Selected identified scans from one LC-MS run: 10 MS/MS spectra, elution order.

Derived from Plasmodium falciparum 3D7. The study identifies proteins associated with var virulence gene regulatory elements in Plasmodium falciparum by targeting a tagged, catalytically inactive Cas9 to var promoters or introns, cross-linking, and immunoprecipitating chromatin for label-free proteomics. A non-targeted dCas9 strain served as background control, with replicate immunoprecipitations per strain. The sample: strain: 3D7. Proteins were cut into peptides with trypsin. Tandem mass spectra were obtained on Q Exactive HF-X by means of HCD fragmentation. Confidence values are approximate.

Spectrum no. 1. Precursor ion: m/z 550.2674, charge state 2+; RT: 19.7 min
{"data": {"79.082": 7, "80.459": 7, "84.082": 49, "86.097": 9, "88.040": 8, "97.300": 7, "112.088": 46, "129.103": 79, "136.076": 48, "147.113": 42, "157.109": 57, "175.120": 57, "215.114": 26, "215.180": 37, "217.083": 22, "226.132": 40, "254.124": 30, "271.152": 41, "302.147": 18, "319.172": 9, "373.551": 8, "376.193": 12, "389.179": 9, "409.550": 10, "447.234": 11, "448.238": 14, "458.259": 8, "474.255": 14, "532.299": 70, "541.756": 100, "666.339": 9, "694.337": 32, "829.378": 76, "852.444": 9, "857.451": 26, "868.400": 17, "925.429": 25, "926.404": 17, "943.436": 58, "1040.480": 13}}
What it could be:
  RNPYYSSGR - 99%
Measured neutral mass: 1098.520 Da
Fragment annotation: 112.088 Imm-R-NH3; 136.076 Imm-Y; 157.109 y1-H2O; 175.120 y1; 215.114 y2-NH3; 254.124 b2-NH3; 271.152 b2; 302.147 y3-NH3; 319.172 y3; 389.179 y4-NH3; 541.756 p-NH3^2; 666.339 a5; 694.337 b5; 829.378 y7; 868.400 b7; 925.429 b8; 926.404 y8-NH3; 943.436 y8

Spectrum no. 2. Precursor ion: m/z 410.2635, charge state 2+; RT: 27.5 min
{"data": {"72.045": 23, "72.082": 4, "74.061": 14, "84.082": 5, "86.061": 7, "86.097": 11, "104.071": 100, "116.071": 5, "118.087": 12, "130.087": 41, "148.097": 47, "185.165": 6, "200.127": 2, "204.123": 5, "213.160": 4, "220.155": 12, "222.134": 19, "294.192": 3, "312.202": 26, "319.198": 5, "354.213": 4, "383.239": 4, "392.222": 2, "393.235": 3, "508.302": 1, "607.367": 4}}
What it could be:
  VIVVPHR - 90%
Measured neutral mass: 818.512 Da
Fragment annotation: 72.082 Imm-V; 86.097 Imm-L/I; 185.165 a2; 213.160 b2; 508.302 y4; 607.367 y5

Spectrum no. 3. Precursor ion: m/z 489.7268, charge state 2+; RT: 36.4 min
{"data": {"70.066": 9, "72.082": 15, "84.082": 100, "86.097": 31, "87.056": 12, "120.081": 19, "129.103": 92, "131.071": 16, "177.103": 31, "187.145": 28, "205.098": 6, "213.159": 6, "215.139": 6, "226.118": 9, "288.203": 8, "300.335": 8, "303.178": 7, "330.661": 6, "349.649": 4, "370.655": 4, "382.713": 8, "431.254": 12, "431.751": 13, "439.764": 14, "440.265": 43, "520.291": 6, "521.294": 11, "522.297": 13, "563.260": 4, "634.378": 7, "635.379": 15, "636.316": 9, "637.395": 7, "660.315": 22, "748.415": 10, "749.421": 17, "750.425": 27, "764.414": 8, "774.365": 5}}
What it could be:
  GFNPMEQR - 98%
Measured neutral mass: 977.439 Da
Fragment annotation: 70.066 Imm-P; 87.056 Imm-N; 120.081 Imm-F; 177.103 a2; 205.098 b2; 303.178 y2; 330.661 y5^2; 563.260 y4; 660.315 y5; 774.365 y6

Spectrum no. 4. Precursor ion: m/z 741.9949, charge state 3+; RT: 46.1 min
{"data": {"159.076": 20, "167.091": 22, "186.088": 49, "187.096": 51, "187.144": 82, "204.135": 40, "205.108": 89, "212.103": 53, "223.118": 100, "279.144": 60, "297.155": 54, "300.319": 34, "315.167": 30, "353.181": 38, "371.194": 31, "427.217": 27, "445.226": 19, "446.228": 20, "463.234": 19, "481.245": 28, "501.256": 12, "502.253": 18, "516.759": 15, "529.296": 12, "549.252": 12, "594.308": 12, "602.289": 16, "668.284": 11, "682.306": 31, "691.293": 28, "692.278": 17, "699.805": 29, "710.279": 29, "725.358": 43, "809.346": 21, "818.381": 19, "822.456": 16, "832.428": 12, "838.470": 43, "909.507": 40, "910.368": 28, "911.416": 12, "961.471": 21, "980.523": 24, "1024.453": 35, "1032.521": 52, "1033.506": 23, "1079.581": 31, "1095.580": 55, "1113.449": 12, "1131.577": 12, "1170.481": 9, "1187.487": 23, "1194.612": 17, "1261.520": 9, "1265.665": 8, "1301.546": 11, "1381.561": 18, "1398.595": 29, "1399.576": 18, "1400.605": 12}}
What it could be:
  ANYGTGYVPNYNNNSNNYGK - 90%
Measured neutral mass: 2222.963 Da
Fragment annotation: 186.088 b2; 204.135 y2; 481.245 y4; 682.306 y6; 691.293 y12-NH3^2; 699.805 y12^2; 710.279 b7-NH3; 809.346 b8-NH3; 1024.453 y9; 1170.481 y10-NH3; 1187.487 y10; 1301.546 y11; 1381.561 y12-NH3; 1398.595 y12

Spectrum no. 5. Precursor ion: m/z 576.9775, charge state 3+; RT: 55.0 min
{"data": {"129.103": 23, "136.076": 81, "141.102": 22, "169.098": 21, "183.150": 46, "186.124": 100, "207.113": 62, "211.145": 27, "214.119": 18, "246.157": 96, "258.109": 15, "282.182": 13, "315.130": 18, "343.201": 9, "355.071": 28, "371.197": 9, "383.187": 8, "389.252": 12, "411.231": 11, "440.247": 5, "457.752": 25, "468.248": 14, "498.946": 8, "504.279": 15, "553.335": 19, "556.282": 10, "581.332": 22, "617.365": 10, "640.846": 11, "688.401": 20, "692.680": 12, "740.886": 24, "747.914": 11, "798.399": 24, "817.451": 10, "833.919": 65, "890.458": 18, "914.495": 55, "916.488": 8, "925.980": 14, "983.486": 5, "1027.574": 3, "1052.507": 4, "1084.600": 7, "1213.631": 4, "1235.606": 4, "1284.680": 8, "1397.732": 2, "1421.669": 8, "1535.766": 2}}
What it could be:
  AYPLAEGLPEAIDKNK - 99%
Measured neutral mass: 1727.911 Da
Fragment annotation: 129.103 y1-H2O; 136.076 Imm-Y; 207.113 a2; 258.109 internal AEG; 282.182 internal PLA; 389.252 y3; 457.752 y8^2; 468.248 internal PLAEG; 498.946 y14^3; 504.279 y4; 581.332 internal PLAEGL; 617.365 y5; 688.401 y6; 747.914 y14^2; 817.451 y7; 914.495 y8; 1027.574 y9; 1084.600 y10; 1284.680 y12

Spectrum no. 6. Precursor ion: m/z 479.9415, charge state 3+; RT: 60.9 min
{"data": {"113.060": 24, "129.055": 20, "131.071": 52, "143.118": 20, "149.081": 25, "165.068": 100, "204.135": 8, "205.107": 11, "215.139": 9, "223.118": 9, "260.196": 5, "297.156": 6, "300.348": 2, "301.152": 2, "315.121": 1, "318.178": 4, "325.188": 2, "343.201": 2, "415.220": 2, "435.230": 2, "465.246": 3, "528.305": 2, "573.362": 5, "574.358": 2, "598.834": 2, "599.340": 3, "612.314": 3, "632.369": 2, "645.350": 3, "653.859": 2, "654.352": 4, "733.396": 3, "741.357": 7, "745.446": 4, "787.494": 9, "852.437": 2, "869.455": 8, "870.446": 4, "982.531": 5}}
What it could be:
  IQTLIKEFFNGK - 90%
Measured neutral mass: 1436.803 Da
Fragment annotation: 204.135 y2; 301.152 y3-NH3; 318.178 y3; 325.188 b3-H2O; 343.201 b3; 435.230 y7^2; 465.246 y4; 598.834 y10^2; 612.314 y5; 653.859 y11-H2O^2; 654.352 y11-NH3^2; 741.357 y6; 869.455 y7; 982.531 y8

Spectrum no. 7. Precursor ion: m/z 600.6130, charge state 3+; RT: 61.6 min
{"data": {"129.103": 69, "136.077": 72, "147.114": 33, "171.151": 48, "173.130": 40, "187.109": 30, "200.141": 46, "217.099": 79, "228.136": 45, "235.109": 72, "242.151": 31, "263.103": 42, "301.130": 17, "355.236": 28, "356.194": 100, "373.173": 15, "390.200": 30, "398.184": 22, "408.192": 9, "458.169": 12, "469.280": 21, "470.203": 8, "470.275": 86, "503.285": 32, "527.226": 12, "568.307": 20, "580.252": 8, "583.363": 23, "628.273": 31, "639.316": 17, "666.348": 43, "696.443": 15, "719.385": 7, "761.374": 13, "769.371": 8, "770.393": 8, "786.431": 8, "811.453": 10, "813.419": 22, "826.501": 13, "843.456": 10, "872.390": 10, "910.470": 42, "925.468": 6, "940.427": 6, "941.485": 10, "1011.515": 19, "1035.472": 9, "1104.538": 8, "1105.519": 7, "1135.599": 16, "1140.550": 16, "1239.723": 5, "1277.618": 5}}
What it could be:
  FDPYHETPFYLNEK - 99%
Measured neutral mass: 1798.817 Da
Fragment annotation: 129.103 y1-H2O; 136.077 Imm-Y; 147.114 y1; 235.109 a2; 263.103 b2; 373.173 y3-NH3; 390.200 y3; 398.184 internal PYH; 408.192 internal PFY; 503.285 y4; 527.226 internal PYHE; 628.273 internal PYHET; 639.316 y10^2; 666.348 y5; 769.371 y12^2; 813.419 y6; 910.470 y7; 1011.515 y8; 1140.550 y9; 1277.618 y10

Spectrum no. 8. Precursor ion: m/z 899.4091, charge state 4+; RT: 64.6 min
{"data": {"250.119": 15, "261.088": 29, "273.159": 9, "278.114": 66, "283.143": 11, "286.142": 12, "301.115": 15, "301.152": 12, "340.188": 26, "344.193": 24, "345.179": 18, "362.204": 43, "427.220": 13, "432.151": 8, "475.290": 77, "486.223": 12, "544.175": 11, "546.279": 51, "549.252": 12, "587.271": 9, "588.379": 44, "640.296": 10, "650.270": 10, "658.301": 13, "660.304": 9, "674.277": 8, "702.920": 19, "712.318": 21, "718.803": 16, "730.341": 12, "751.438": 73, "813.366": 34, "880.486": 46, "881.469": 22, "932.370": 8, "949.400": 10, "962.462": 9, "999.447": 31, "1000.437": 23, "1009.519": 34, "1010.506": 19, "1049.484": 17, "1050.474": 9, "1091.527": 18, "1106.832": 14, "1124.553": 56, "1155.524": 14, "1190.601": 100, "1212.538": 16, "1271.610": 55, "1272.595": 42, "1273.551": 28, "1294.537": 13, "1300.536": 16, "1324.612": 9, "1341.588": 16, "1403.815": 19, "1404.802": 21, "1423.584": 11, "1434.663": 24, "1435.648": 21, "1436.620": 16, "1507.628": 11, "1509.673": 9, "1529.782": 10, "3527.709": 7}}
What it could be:
  YNNGELEEYYKEKQNEEYFDEEYIIQSK - 90%
Measured neutral mass: 3593.607 Da
Fragment annotation: 250.119 a2; 261.088 b2-NH3; 278.114 b2; 301.115 internal NGE; 344.193 y3-H2O; 345.179 y3-NH3; 362.204 y3; 432.151 b4-NH3; 475.290 y4; 588.379 y5; 674.277 b6-NH3; 751.438 y6; 880.486 y7; 932.370 b8-NH3; 949.400 b8; 1009.519 y8; 1049.484 y24^3; 1124.553 y9; 1271.610 y10; 1434.663 y11

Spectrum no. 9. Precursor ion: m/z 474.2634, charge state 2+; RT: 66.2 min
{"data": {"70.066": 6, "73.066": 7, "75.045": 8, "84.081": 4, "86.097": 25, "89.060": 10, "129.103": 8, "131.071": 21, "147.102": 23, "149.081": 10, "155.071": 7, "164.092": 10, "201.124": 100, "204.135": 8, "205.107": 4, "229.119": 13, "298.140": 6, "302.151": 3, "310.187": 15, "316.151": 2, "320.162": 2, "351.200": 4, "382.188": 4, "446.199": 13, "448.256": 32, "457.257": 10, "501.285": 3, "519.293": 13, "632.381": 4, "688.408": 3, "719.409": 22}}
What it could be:
  DISLAPFGK - 99%
Measured neutral mass: 946.512 Da
Fragment annotation: 70.066 Imm-P; 84.081 Imm-K-NH3; 86.097 Imm-L/I; 129.103 y1-H2O; 201.124 a2; 204.135 y2; 229.119 b2; 298.140 b3-H2O; 302.151 internal PFG; 316.151 b3; 351.200 y3; 448.256 y4; 519.293 y5; 632.381 y6; 719.409 y7

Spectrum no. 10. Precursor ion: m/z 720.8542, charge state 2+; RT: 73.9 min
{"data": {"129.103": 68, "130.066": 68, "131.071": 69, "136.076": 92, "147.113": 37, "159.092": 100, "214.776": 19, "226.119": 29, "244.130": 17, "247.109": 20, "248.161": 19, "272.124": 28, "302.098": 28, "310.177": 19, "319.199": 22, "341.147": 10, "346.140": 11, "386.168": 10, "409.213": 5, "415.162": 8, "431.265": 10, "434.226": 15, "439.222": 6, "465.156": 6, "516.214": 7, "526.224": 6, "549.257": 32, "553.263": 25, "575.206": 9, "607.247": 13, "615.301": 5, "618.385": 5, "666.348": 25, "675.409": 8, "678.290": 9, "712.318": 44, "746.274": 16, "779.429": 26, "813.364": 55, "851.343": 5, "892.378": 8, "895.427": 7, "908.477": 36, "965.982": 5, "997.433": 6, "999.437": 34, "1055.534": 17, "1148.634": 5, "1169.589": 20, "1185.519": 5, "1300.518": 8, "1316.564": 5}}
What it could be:
  DGVNFEIINEYK - 99%
Measured neutral mass: 1439.694 Da
Fragment annotation: 129.103 y1-H2O; 136.076 Imm-Y; 147.113 y1; 244.130 a3; 272.124 b3; 310.177 y2; 386.168 b4; 439.222 y3; 516.214 b5-NH3; 553.263 y4; 666.348 y5; 779.429 y6; 908.477 y7; 1055.534 y8; 1169.589 y9